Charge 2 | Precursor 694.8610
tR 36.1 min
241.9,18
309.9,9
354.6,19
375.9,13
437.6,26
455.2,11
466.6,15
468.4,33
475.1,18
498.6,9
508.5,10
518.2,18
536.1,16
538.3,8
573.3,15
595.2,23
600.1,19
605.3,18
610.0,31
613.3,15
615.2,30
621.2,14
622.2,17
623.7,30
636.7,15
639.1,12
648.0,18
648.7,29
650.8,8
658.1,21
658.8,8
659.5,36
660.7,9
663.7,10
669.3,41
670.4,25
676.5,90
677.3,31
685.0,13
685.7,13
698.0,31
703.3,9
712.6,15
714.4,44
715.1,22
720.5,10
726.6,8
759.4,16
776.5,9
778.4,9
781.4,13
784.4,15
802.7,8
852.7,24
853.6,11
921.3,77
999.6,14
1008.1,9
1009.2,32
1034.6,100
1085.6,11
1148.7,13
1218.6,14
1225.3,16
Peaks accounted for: [(669.3, "y6"), (784.4, "y7 +D"), (921.3, "y8 +H"), (1034.6, "y9 +L"), (1218.6, "y11 +AI"), (610.0, "y11(2+)"), (659.5, "y12(2+) +V"), (241.9, "b3 +AVA"), (605.3, "b6 +ILH"), (720.5, "b7 +D"), (538.3, "y5-NH3"), (468.4, "b5 or y4"), (685.7, "parent-H2O(2+)")]
Putative peptide: AVAILHDNSSYAK (confident)
Modified residues: none
Elemental formula: C61H97N17O20
Calculated mass: 1387.7096 Da
Precursor error: -1.5 ppm
Explained intensity: 31%
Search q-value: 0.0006
From protein: Branched-chain amino acid ABC transporter substrate-binding protein (Defa_22120, A0ABQ0EA89)
Protein positions: 162-174
Species: Desulfovibrio falkowii
Precursor neutral mass: 1387.707 Da
Order not shown by the fragments: N8-K13

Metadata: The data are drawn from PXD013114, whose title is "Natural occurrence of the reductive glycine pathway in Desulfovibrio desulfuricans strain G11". Taxonomy: Desulfovibrio falkowii. The sample: strain: G11 (DSM 7057); material: cells; medium: heterotrophic (acetate/H2/CO2/sulphate); time: late exponential phase. Digestion enzyme: trypsin. Tandem mass spectra were obtained on LTQ Orbitrap by means of CID fragmentation. Expect fragment mass errors of up to 0.5 m/z.